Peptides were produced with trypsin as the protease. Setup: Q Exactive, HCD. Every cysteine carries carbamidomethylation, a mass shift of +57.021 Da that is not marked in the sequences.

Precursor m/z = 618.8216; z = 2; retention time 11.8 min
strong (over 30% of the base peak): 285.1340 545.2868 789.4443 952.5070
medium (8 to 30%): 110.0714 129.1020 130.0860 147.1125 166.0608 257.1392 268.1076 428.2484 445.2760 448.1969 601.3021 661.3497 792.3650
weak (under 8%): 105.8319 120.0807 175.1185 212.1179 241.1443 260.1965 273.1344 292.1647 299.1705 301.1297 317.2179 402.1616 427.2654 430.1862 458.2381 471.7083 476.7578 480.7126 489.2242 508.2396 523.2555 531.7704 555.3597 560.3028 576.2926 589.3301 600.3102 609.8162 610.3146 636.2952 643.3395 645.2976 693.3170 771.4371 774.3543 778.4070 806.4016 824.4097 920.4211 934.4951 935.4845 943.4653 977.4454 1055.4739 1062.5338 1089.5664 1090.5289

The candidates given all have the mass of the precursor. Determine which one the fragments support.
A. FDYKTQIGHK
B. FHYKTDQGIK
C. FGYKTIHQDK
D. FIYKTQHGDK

Answer: B (FHYKTDQGIK). Number of matched b and y ions: 4 for A, 19 for B, 4 for C and 4 for D.

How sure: 99%
Peak assignments:
147.1125  y1
260.1965  y2
317.2179  y3
445.2760  y4
560.3028  y5
661.3497  y6
789.4443  y7
952.5070  y8
476.7578  y8^2+
1089.5664  y9
545.2868  y9^2+
285.1340  b2
448.1969  b3
576.2926  b4
792.3650  b6
920.4211  b7
977.4454  b8
489.2242  b8^2+
1090.5289  b9
129.1020  y1-H2O
130.0860  y1-NH3
427.2654  y4-H2O
428.2484  y4-NH3
643.3395  y6-H2O
771.4371  y7-H2O
934.4951  y8-H2O
935.4845  y8-NH3
430.1862  b3-H2O
774.3543  b6-H2O
480.7126  b8-NH3^2+
257.1392  a2
1062.5338  a9
609.8162  p-H2O^2+
273.1344  internal HY-CO
292.1647  internal YK
299.1705  internal QGI
301.1297  internal HY
402.1616  internal TDQG
508.2396  internal YKTD
110.0714  imm(H)
120.0807  imm(F)
610.3146  p-H2O^2+ 13C